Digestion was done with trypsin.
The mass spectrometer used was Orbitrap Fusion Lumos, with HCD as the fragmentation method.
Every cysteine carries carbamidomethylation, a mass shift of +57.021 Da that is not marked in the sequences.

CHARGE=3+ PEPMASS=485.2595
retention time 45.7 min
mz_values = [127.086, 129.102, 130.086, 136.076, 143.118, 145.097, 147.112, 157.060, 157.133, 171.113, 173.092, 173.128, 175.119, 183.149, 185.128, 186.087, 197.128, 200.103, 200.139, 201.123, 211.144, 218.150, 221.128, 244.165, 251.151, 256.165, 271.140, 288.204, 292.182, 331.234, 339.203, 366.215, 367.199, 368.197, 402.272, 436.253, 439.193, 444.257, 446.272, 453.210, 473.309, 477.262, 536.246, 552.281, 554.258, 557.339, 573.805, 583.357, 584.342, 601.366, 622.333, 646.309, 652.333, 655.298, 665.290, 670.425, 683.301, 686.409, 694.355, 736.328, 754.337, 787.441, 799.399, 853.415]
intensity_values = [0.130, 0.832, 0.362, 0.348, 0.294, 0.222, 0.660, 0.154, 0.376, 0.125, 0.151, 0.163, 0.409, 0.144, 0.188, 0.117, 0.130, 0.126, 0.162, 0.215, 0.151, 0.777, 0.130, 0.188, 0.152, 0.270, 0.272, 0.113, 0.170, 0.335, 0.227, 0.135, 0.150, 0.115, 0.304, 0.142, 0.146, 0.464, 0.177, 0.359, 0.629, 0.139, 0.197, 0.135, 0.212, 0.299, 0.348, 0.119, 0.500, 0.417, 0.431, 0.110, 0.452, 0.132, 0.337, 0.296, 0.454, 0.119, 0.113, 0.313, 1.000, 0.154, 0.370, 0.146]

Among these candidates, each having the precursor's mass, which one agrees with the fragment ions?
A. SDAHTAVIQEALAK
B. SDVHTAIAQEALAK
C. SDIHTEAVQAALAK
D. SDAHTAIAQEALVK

The peptide is SDIHTEAVQAALAK (C).

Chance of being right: 0.99
Fragment annotation:
129.102 → y1-H2O
130.086 → y1-NH3
143.118 → int AV-CO
147.112 → y1
157.133 → int AL-CO
171.113 → int AV
185.128 → int AL
200.103 → int QA
200.139 → y2-H2O
201.123 → y2-NH3
218.150 → y2
251.151 → int IH
256.165 → int AAL
271.140 → int QAA
331.234 → y3
402.272 → y4
439.193 → int HTEA
453.210 → b4
473.309 → y5
536.246 → b5-H2O
554.258 → b5
584.342 → y6-NH3
601.366 → y6
665.290 → b6-H2O
683.301 → b6
736.328 → b7-H2O
754.337 → b7
853.415 → b8